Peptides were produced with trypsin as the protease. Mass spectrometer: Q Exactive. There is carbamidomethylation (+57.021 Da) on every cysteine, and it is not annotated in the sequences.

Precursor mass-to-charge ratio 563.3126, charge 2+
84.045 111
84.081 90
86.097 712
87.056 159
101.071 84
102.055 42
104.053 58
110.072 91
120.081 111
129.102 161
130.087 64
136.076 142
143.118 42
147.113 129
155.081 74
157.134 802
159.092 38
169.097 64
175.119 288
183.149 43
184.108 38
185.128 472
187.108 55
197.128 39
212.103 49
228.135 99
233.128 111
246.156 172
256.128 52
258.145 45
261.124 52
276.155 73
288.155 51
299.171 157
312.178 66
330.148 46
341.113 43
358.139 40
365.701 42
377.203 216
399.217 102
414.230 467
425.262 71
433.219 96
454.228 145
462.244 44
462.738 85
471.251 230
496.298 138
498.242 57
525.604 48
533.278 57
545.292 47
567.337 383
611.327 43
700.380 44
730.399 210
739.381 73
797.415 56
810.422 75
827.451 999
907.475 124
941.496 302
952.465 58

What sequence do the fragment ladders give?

The precursor ion (m/z 563.3126, charge 2+) has a neutral mass of 1124.611 Da.

y-ion ladder, read starting at the C-terminus, from H2O plus a proton (19.018):
y1 175.119: +156.101 = R
y2 312.178: +137.059 = H
y3 425.262: +113.084 = L/I
y4 496.298: +71.036 = A
y5 567.337: +71.039 = A
y6 730.399: +163.062 = Y
y7 827.451: +97.052 = P
y8 941.496: +114.045 = N
Going from the last y ion to the whole peptide (MH+): 184.12 = maybe A + L/I; order not shown

The b series goes from the N-terminus, and its starting value is a proton (1.007):
b2 185.128: +184.121 = maybe A + L/I; order not shown
b3 299.171: +114.043 = N

Sequence with mass gaps: [184.121 Da]NPYAALHR. L = Leu or Ile.

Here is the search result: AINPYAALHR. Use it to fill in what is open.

184.121 Da is AI, whose residues add up to 184.121.
The peptide's calculated mass is 1124.609 Da.

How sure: 99%
Peak identities: 175.119 y1, 312.178 y2, 425.262 y3, 496.298 y4, 567.337 y5, 730.399 y6, 365.701 y6(2+), 827.451 y7, 414.230 y7(2+), 941.496 y8, 471.251 y8(2+), 185.128 b2, 299.171 b3, 810.422 y7-NH3, 462.738 y8-NH3(2+), 797.415 b8-NH3, 157.134 a2, 184.108 int(NP-CO), 212.103 int(NP), 228.135 int(IN), 233.128 int(PY-CO), 261.124 int(PY), 86.097 imm. L/I, 87.056 imm. N, 110.072 imm. H, 136.076 imm. Y